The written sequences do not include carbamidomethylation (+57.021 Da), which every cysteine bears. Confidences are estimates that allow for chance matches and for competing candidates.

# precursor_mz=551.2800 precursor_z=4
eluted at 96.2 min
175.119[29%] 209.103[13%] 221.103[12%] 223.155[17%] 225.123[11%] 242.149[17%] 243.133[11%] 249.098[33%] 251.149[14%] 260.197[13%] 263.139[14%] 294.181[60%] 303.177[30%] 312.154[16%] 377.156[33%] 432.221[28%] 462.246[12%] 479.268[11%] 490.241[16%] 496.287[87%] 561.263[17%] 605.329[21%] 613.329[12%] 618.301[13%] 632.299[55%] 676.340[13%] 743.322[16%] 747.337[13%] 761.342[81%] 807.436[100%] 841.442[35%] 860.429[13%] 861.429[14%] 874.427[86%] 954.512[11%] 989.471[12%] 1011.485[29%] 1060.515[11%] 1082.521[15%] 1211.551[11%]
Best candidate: LQQHIQELEAHLEAEEGAR selected as M+1
P(correct): 90%
Other contenders: none
Formula: C93H149N29O33
Explained intensity: 47%
Bonds covered: 10 of 18
Source protein: Myosin-14 (MYH14, Q7Z406)
Location: 965-983
Measured neutral mass: 2201.091 Da (M+1 peak)
Annotation:
m/z 874.427: y8
m/z 761.342: y7
m/z 632.299: y6
m/z 303.177: y3
m/z 175.119: y1
m/z 1011.485: y9
m/z 432.221: y4
m/z 561.263: y5
m/z 223.155: internal HI-CO
m/z 242.149: b2
m/z 490.241: b4-NH3
m/z 1082.521: y10
m/z 251.149: internal HI
m/z 861.429: b7-NH3 isotope
m/z 209.103: internal AH
m/z 860.429: b7-NH3
m/z 225.123: b2-NH3
m/z 243.133: internal EL

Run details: The analysed material came from Homo sapiens. Sample details: material: colon mucosa biopsy (sigmoid); clinical group: ulcerative colitis (non-inflamed tissue); method: nanoLC C18, Q Exactive Plus, positive DDA, label-free. Proteins were subjected to digestion with trypsin. How were the ions fragmented? By HCD.